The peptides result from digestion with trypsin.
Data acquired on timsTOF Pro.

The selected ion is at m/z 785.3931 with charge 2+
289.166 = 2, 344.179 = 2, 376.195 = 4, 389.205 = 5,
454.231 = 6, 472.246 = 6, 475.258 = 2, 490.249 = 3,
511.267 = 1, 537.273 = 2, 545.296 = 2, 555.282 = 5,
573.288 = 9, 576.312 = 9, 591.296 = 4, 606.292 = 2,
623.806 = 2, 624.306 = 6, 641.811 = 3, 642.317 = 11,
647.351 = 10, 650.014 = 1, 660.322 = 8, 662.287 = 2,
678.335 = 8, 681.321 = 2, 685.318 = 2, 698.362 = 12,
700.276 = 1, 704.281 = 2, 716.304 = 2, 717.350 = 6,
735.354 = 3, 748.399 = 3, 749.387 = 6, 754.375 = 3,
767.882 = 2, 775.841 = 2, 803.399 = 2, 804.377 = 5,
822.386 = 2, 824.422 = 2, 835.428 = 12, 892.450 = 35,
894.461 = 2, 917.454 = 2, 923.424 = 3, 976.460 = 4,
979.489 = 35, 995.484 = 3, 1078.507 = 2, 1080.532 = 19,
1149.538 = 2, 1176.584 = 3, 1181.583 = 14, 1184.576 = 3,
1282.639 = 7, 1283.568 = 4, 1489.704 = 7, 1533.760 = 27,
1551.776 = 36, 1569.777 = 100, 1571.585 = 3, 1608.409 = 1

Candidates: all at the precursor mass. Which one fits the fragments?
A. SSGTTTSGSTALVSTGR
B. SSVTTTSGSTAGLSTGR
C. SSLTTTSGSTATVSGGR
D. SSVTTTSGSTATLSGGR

C - SSLTTTSGSTATVSGGR. Number of matched b and y ions: 1 for A, 1 for B, 21 for C and 3 for D.

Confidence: 99%
Ions assigned:
289.166 y3
376.195 y4
389.205 b4
472.246 b5-H2O
475.258 y5
490.249 b5
573.288 b6-H2O
576.312 y6
591.296 b6
641.811 y14 2+
647.351 y7
660.322 b7-H2O
678.335 b7
698.362 y15 2+
717.350 b8-H2O
735.354 b8
748.399 y8
804.377 b9-H2O
822.386 b9
835.428 y9
892.450 y10
923.424 b10
976.460 b11-H2O
979.489 y11
1080.532 y12
1176.584 b13-H2O
1181.583 y13
1282.639 y14
1569.777 precursor